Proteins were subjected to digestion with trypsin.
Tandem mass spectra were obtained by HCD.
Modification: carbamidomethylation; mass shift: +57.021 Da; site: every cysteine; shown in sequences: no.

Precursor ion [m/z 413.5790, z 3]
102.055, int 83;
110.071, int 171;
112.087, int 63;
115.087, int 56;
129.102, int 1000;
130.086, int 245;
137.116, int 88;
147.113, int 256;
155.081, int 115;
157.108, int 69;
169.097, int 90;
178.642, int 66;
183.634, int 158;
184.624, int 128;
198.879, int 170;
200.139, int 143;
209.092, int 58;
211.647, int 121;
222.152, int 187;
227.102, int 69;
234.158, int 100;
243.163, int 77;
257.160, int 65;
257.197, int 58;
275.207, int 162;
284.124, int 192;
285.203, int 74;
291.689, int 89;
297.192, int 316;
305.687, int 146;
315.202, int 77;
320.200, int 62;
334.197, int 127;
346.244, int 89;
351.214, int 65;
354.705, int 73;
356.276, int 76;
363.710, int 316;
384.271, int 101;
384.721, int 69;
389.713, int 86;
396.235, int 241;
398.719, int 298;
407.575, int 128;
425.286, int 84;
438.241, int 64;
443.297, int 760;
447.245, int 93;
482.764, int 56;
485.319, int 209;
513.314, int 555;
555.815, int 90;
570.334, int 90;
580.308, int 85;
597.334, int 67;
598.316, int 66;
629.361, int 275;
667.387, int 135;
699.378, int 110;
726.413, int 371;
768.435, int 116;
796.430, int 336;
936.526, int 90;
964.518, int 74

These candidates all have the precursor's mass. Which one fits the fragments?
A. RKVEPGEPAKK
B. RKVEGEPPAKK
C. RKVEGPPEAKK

RKVEPGEPAKK, labeled A.

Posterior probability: 0.99
Peak identities:
129.10  y1-H2O
443.30  y4
513.31  b4
726.41  y7
796.43  b7
297.19  int(PAK)
363.71  y7(2+)
398.72  b7(2+)
629.36  y6
147.11  y1
130.09  y1-NH3
485.32  a4
284.12  int(EPG)
222.15  y4(2+)
275.21  y2
183.63  b3-H2O(2+)
305.69  b5(2+)
200.14  int(AK)
667.39  b6
407.58  precursor-H2O(3+)
334.20  b6(2+)
768.44  a7
155.08  int(PG)
384.27  b3
447.25  b8(2+)
169.10  int(PA)
936.53  a9
346.24  y3
389.71  b7-H2O(2+)
580.31  int(PGEPAK)
425.29  y4-H2O
102.06  immonium E
356.28  a3
964.52  b9
285.20  b2
354.71  y7-H2O(2+)
227.10  int(EP)
257.16  b4(2+)
438.24  b8-H2O(2+)
112.09  immonium R-NH3
209.09  int(EP-H2O)
257.20  y2-H2O
482.76  b9(2+)